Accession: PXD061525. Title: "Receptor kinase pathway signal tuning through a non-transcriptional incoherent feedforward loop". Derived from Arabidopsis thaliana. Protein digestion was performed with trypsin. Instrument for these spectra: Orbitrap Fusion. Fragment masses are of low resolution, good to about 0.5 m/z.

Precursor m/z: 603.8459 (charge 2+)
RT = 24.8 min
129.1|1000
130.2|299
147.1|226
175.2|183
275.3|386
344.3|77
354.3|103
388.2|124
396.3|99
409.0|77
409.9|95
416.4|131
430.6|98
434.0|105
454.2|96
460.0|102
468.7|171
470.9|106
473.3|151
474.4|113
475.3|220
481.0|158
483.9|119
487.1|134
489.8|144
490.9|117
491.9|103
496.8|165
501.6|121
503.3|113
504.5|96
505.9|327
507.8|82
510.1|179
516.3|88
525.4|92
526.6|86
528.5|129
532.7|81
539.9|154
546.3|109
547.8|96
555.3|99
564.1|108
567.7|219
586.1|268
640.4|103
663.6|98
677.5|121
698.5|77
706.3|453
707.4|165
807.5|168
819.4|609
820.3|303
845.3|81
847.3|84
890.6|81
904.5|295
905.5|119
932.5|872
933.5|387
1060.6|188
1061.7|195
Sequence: YREAADLIKK
Assignment confidence: medium
Other contenders: QKTFTNVLQK (very low)
The evidence is split between these peptides.
Peak labels, assuming the first:
129.1 y1-H2O
147.1 y1
275.3 y2
344.3 y6++
388.2 y3
503.3 b4-NH3
706.3 b6
707.4 b6 iso1
819.4 b7
820.3 b7 iso1
904.5 a8
932.5 b8
933.5 b8 iso1
1060.6 b9